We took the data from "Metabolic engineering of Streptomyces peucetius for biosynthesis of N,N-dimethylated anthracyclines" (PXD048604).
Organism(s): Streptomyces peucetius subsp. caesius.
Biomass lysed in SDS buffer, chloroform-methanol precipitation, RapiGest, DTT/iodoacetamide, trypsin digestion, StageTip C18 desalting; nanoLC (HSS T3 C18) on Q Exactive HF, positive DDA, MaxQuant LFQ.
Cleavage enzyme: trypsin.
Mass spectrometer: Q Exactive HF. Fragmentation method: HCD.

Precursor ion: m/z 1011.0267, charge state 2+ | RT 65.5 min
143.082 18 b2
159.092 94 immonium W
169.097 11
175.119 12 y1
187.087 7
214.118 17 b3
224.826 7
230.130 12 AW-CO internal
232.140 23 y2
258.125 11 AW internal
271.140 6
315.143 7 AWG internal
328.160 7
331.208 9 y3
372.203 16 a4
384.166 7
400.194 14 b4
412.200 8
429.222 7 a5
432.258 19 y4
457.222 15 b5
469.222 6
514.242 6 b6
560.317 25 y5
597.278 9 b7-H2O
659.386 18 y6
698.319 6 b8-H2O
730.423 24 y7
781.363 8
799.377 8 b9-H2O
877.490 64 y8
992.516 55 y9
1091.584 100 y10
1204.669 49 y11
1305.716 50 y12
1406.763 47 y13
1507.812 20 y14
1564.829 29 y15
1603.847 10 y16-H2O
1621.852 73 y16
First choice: AAAWGGTTTIVDFAVQTVGR, 0.99
Formula: C90H141N25O28 | Error: +0.5 ppm | Intensity explained: 93% | Cleavages seen: 18 of 19 | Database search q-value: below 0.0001 | Precursor neutral mass: 2020.039 Da